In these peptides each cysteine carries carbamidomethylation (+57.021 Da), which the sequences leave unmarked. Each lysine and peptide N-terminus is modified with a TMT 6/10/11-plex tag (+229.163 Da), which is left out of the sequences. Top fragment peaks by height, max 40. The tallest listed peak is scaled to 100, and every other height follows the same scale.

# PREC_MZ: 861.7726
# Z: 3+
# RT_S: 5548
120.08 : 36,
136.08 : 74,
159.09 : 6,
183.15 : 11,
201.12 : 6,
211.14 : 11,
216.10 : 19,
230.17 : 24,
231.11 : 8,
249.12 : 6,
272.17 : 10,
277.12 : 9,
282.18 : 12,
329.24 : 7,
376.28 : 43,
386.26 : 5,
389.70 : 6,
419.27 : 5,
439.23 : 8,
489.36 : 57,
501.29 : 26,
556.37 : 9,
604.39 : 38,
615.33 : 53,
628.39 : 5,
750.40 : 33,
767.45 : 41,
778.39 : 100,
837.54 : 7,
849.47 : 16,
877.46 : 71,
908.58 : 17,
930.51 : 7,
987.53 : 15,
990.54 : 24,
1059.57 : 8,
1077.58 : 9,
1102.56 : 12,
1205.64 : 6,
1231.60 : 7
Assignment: VGDNYVLSQFEDGYYDLK 0.99
PTMs: only the fixed ones; Precursor error: +0.5 ppm; Intensity explained: 87%; Bonds covered: 17 of 17; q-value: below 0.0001; Protein match: alpha-glucosidase (CD98hc, A0A0B4KGE4); Neutral mass: 2582.296 Da; Stretches of unproven order: none
Annotated peaks: 376.28 [y1+]; 489.36 [y2+]; 604.39 [y3+]; 767.45 [y4+]; 930.51 [y5+]; 987.53 [y6+]; 1102.56 [y7+]; 1231.60 [y8+]; 329.24 [b1+]; 386.26 [b2+]; 501.29 [b3+]; 615.33 [b4+]; 778.39 [b5+]; 877.46 [b6+]; 990.54 [b7+]; 1077.58 [b8+]; 1205.64 [b9+]; 1059.57 [b8-H2O+]; 750.40 [a5+]; 849.47 [a6+]; 201.12 [int LS]; 216.10 [int SQ]; 249.12 [int FE-CO]; 277.12 [int FE]; 120.08 [imm. F]; 136.08 [imm. Y]; 230.17 [tag ion]

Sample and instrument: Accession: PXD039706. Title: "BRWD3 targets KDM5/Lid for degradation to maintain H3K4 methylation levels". The sample analysed here came from Drosophila melanogaster. Protein cleavage by trypsin. Instrument: Orbitrap Fusion, HCD.